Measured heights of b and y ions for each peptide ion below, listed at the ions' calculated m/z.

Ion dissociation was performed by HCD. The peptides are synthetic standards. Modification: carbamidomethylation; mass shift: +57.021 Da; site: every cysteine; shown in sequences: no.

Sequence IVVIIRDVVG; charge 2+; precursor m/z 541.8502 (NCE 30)
175.108 9 y2
213.160 60 b2
312.228 15 b3
405.266 3 b7++
425.312 2 b4
454.800 1 b8++
545.304 7 y5
658.388 25 y6
694.497 1 b6
771.472 39 y7
809.524 6 b7
870.541 100 y8
908.593 16 b8
969.609 9 y9

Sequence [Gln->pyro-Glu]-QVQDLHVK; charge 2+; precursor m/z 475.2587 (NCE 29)
147.113 41 y1
211.108 37 b2
246.181 42 y2
306.179 2 y5++
339.166 41 b3
370.208 26 y6++
383.240 50 y3
419.743 5 y7++
454.193 40 b4
496.324 43 y4
567.277 4 b5
611.351 100 y5
704.336 34 b6
739.410 37 y6
803.405 13 b7

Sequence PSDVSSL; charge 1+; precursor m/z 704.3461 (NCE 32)
185.092 9 b2
219.134 4 y2
300.119 100 b3
306.166 5 y3
399.187 35 b4
486.219 16 b5
573.251 4 b6